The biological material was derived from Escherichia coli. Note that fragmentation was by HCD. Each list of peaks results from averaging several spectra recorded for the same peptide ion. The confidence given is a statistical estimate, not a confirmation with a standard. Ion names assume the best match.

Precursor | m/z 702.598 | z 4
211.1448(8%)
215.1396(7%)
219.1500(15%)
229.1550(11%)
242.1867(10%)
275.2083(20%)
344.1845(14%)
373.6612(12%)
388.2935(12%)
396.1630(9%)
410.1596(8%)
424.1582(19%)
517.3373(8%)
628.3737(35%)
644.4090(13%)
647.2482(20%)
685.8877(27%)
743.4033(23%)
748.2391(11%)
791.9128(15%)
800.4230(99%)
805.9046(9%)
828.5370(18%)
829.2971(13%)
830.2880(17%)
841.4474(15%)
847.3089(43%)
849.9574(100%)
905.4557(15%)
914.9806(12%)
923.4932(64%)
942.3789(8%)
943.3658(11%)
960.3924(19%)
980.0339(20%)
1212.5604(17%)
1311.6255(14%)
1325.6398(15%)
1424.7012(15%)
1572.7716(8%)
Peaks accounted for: {"275.2083": "y2 +KK", "388.2935": "y3 +L", "517.3373": "y4 +E", "628.3737": "y11++", "685.8877": "y12++ +D", "743.4033": "y13++ +D", "800.4230": "y14++ +N", "849.9574": "y15++ +V", "923.4932": "y16++ +F", "980.0339": "y17++ +I", "647.2482": "b7", "791.9128": "y14-NH3++", "841.4474": "y15-NH3++", "914.9806": "y16-NH3++", "242.1867": "LK internal"}
Likeliest peptide: TANGCEAVCIFVNDDGSRPVLEELKK
Certainty: 0.90
Mods: none
Cleavages seen: 11 of 25
Protein match: D-lactate dehydrogenase (ldhA, P52643)
Taxon: Escherichia coli
Residues the ladder does not order: T1-A7, V8-C9, G16-E22